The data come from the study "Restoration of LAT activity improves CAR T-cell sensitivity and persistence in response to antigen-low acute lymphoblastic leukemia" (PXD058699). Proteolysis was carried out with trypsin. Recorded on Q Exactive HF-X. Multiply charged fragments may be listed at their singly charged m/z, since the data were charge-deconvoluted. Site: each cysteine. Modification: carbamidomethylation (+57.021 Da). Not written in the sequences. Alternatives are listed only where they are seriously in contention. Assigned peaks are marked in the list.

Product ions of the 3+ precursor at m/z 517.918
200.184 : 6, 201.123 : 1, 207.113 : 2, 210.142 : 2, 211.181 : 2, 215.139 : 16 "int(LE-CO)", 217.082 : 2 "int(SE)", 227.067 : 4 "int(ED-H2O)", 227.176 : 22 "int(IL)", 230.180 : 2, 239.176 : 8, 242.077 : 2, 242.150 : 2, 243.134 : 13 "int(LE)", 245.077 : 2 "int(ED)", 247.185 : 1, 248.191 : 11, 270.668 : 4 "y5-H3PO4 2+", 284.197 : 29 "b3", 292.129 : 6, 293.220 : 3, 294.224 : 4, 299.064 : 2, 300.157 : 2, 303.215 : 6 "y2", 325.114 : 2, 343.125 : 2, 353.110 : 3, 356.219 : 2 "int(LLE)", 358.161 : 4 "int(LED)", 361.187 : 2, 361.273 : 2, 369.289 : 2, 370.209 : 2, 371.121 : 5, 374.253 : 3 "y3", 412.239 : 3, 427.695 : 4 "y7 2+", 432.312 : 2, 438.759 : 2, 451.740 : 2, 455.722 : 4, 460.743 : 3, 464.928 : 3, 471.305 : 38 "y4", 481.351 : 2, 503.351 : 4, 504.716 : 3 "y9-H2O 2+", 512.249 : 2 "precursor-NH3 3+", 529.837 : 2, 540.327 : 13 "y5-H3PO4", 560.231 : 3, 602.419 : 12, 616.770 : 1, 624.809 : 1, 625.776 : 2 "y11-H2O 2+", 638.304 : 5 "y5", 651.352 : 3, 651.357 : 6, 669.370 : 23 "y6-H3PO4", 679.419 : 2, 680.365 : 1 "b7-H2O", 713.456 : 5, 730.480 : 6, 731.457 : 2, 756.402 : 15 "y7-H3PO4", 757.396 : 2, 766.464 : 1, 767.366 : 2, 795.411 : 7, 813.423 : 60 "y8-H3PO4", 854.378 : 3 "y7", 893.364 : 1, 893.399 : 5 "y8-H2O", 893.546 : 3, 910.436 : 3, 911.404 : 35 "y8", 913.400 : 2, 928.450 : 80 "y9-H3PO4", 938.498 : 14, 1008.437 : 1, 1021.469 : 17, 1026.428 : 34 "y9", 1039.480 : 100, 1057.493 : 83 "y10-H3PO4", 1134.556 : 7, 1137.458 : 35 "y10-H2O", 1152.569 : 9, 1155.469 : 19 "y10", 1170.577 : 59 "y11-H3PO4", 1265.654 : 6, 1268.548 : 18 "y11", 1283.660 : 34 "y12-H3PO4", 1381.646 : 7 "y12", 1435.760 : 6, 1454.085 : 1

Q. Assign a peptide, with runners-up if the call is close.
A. GILLEDGSES[Phospho]PAKR
Match confidence: confident

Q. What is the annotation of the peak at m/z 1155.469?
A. m/z 1155.469, ion y10, the last 10 residues (EDGSESPAKR), charge 1+.